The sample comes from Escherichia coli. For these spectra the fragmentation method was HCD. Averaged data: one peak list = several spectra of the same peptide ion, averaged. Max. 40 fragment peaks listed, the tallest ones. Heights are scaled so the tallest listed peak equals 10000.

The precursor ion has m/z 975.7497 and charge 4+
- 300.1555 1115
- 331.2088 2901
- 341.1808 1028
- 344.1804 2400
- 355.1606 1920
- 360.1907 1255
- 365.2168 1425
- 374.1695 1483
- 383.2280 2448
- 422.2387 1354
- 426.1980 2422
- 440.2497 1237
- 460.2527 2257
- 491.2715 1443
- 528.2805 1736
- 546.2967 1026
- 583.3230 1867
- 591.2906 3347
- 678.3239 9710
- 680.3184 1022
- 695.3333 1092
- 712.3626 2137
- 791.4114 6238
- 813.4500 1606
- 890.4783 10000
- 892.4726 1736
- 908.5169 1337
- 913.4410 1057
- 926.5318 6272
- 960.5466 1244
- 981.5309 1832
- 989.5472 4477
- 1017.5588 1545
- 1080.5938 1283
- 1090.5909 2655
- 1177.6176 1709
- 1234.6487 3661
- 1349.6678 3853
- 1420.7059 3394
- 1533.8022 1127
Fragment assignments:
LAD internal	300.16
y3	331.21
PQE internal	355.16
b4-H2O	365.22
b4	383.23
PQEA internal	426.20
PAAVT internal	440.25
y4	460.25
b5-H2O	528.28
b5	546.30
y5	591.29
y6	678.32
y7	791.41
b8	813.45
y8	890.48
b9-H2O	908.52
b9	926.53
y9	989.55
y10	1090.59
y11	1177.62
y12	1234.65
y13	1349.67
y14	1420.71
y15	1533.80
Potential peptides:
* ALPTYGPLLPAAVTSAN(deam)PQEATAMLADGSTVVLSMEGVR (strong)
PTMs: deamidation on N17; Share of listed intensity explained: 77%; Backbone bonds with an ion: 17 of 38